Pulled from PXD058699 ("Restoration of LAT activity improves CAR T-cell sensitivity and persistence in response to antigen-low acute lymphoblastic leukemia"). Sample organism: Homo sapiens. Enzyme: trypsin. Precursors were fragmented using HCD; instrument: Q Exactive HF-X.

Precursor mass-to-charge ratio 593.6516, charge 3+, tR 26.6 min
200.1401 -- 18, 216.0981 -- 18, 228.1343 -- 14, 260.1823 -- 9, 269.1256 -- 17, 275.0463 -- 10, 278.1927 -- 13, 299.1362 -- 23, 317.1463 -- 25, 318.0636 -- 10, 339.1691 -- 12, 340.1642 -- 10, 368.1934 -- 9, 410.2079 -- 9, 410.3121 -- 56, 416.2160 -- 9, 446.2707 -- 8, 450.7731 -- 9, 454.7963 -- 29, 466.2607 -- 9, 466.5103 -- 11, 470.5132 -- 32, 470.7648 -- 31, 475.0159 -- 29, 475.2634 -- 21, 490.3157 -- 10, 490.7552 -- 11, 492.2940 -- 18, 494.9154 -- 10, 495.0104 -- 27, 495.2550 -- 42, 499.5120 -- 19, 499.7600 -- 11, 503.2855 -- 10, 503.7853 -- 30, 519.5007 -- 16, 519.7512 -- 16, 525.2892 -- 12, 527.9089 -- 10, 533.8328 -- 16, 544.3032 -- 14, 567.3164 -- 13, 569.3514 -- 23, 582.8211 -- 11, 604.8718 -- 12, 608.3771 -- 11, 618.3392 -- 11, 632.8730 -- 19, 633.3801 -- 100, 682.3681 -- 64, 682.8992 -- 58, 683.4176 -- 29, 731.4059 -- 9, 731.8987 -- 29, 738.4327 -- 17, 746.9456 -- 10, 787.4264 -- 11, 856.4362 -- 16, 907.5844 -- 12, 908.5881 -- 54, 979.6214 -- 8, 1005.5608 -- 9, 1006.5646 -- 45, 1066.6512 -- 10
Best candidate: TSQVGAASAPAK[+4.0251]ES[+79.9663]PR[+6.0201]K[+4.0251]
Probability: 99%
Modified residues: a SILAC label on K12, phosphorylation on S14, a heavy SILAC label on R16 and a SILAC label on K17; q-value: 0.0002
Interpreted peaks:
200.1401 -- 18 int(QV-CO), 216.0981 -- 18 int(SQ), 228.1343 -- 14 int(QV), 260.1823 -- 9 int(PR[+6.0201]), 269.1256 -- 17 ?, 275.0463 -- 10 ?, 278.1927 -- 13 ?, 299.1362 -- 23 b3-H2O, 317.1463 -- 25 b3, 318.0636 -- 10 ?, 339.1691 -- 12 ?, 340.1642 -- 10 ?, 368.1934 -- 9 ?, 410.2079 -- 9 ?, 410.3121 -- 56 y3, 416.2160 -- 9 b4, 446.2707 -- 8 ?, 450.7731 -- 9 ?, 454.7963 -- 29 y8-H3PO4++, 466.2607 -- 9 ?, 466.5103 -- 11 ?, 470.5132 -- 32 ?, 470.7648 -- 31 ?, 475.0159 -- 29 ?, 475.2634 -- 21 ?, 490.3157 -- 10 y9-H3PO4++, 490.7552 -- 11 ?, 492.2940 -- 18 ?, 494.9154 -- 10 ?, 495.0104 -- 27 ?, 495.2550 -- 42 ?, 499.5120 -- 19 ?, 499.7600 -- 11 ?, 503.2855 -- 10 ?, 503.7853 -- 30 y8++, 519.5007 -- 16 ?, 519.7512 -- 16 ?, 525.2892 -- 12 ?, 527.9089 -- 10 ?, 533.8328 -- 16 y10-H3PO4++, 544.3032 -- 14 ?, 567.3164 -- 13 ?, 569.3514 -- 23 y11-H3PO4++, 582.8211 -- 11 y10++, 604.8718 -- 12 y12-H3PO4++, 608.3771 -- 11 y5-H3PO4, 618.3392 -- 11 y11++, 632.8730 -- 19 ?, 633.3801 -- 100 y13-H3PO4++, 682.3681 -- 64 y13++, 682.8992 -- 58 ?, 683.4176 -- 29 ?, 731.4059 -- 9 ?, 731.8987 -- 29 y14++, 738.4327 -- 17 ?, 746.9456 -- 10 y15-H3PO4++, 787.4264 -- 11 y15-NH3++, 856.4362 -- 16 ?, 907.5844 -- 12 ?, 908.5881 -- 54 y8-H3PO4, 979.6214 -- 8 y9-H3PO4, 1005.5608 -- 9 ?, 1006.5646 -- 45 y8, 1066.6512 -- 10 y10-H3PO4